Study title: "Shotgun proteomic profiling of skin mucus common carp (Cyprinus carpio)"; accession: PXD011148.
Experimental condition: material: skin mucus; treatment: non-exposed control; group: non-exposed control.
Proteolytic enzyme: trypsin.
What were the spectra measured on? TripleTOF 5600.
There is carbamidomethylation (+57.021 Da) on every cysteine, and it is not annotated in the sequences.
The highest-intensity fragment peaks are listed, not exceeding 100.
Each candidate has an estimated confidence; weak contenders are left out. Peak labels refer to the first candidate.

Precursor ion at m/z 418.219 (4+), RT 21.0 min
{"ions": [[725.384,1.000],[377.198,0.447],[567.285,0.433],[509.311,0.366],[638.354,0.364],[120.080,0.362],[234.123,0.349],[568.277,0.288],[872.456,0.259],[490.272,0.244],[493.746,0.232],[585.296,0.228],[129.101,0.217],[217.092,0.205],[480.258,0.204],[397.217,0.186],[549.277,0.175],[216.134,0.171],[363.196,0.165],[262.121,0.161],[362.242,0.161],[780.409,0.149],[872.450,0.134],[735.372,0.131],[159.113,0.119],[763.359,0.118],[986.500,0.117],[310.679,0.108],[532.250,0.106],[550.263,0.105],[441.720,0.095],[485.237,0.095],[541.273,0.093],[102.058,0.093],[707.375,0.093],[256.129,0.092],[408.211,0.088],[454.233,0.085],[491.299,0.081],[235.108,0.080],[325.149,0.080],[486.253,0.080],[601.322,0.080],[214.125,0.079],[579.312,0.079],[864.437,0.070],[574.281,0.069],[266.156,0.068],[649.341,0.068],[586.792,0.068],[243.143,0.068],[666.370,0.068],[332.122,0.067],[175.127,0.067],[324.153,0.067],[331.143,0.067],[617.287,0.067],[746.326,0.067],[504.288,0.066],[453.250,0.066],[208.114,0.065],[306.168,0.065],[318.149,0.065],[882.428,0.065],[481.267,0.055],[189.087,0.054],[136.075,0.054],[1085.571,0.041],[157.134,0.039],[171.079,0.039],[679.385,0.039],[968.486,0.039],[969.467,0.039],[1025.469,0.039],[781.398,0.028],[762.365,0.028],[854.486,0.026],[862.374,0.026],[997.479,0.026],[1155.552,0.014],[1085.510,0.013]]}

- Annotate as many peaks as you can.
  y6 at 725.384; b6-H2O at 567.285; y4 at 509.311; y5 at 638.354; imm(F) at 120.080; b6-NH3 at 568.277; y8 2+ at 493.746; b6 at 585.296; y1-H2O at 129.101; b5-H2O at 480.258; b4 at 397.217; int SK at 216.134; y6 2+ at 363.196; y3 at 362.242; b8-H2O at 780.409; y7 at 872.450; y8 at 986.500; y5-H2O 2+ at 310.679; y8-NH3 2+ at 485.237; y6-H2O at 707.375; int PGT at 256.129; y4-H2O at 491.299; int FS at 235.108; y10 2+ at 586.792; b2 at 243.143; int TS at 189.087; y9 at 1085.571; y8-H2O at 968.486; y8-NH3 at 969.467; b8-NH3 at 781.398; b14 2+ at 762.365; y10-NH3 at 1155.552

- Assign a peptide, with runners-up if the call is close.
  #1 KNPGTSVNFSEFSKK (prob. 0.99)

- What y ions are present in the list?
  y3, y4, y5, y6, y7, y8, y9 and y10.

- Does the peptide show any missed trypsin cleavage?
  The count is 2, after K1 and K14.